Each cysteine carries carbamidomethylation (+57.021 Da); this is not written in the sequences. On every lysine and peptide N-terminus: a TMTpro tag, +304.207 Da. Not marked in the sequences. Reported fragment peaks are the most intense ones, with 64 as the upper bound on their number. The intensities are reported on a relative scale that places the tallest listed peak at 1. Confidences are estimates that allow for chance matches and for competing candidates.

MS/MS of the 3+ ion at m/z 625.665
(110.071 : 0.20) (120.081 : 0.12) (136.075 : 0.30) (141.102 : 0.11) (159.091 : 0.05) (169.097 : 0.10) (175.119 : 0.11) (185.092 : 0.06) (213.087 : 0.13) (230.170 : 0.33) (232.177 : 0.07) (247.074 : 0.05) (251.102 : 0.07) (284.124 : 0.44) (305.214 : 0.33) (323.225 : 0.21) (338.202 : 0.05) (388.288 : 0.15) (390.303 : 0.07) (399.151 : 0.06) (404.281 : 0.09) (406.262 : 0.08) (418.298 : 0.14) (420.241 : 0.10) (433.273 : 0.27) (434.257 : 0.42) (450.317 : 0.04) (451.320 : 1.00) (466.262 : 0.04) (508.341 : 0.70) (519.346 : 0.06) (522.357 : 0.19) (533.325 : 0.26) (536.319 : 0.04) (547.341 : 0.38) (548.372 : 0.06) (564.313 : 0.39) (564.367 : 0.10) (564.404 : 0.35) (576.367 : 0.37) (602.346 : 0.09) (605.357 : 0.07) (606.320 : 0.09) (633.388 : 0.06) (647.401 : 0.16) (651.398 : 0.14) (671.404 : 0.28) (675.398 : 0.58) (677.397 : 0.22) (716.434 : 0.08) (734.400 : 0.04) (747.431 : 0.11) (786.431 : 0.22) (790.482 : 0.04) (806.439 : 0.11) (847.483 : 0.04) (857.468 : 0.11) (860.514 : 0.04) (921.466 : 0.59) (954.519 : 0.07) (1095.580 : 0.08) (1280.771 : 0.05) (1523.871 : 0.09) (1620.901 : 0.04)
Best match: ELQMDPADYGK 0.99
Mods: only the fixed ones; Calculated mass: 1873.9741 Da; Explained intensity: 55%; Bond coverage: 10 of 10; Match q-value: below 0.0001; Taxon: Mus musculus; Precursor neutral mass: 1873.973 Da
Ions assigned:
| m/z | ion |
|---|---|
| 451.320 | y1 +K |
| 508.341 | y2 +G |
| 671.404 | y3 +Y |
| 786.431 | y4 +D |
| 857.468 | y5 +A |
| 954.519 | y6 +P |
| 434.257 | b1 +E |
| 547.341 | b2 +L |
| 675.398 | b3 +Q |
| 806.439 | b4 +M |
| 921.466 | b5 +D |
| 406.262 | a1 |
| 519.346 | a2 |
| 647.401 | a3 |
| 141.102 | int(PA-CO) |
| 169.097 | int(PA) |
| 185.092 | int(DP-CO) |
| 213.087 | int(DP) |
| 247.074 | int(MD) |
| 284.124 | int(DPA) |
| 399.151 | int(DPAD) |
| 136.075 | imm(Y) |
| 305.214 | whole tag |

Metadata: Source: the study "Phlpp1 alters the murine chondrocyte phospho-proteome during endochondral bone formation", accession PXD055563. The analysed material came from Mus musculus. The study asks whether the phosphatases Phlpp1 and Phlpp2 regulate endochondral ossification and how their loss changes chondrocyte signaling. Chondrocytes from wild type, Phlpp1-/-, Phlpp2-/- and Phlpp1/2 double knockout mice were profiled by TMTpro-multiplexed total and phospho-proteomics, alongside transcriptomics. The sample: material: chondrocytes; extract: total protein (unenriched); fraction: 05. The proteins were cleaved with trypsin. Acquisition was done on Orbitrap Fusion Lumos.